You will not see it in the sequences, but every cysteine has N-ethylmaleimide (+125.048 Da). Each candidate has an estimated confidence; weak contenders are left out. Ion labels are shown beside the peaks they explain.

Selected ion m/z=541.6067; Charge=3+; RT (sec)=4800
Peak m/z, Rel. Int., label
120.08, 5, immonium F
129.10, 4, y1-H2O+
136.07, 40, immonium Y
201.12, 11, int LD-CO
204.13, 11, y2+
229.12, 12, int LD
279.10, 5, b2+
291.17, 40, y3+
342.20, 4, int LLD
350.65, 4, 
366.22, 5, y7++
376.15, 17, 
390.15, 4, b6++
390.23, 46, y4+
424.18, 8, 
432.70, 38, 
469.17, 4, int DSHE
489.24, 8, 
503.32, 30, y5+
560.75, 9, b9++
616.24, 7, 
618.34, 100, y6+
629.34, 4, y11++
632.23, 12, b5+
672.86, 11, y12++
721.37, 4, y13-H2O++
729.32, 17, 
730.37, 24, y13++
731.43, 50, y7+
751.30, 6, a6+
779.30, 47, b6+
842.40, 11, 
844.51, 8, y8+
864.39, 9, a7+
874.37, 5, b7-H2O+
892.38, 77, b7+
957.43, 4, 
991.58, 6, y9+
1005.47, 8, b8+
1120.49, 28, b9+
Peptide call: YDSHEFLLDIVSGK (99%)
Chemical formula: C74H111N17O24
Monoisotopic mass: 1621.7988 Da
Error: -0.3 ppm
Intensity explained: 85%
Precursor neutral mass: 1621.798 Da

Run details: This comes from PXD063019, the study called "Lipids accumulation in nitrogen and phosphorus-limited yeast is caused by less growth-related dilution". Species listed for the study: Yarrowia lipolytica and Rhodotorula toruloides. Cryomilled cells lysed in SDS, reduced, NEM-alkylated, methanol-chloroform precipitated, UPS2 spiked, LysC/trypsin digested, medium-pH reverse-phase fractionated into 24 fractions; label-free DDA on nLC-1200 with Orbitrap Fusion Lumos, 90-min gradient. Experimental condition: strain: IFO0880; material: cells; method: label-free data-dependent acquisition, Orbitrap Fusion Lumos. The proteins underwent trypsin digestion. Fragmentation method: HCD.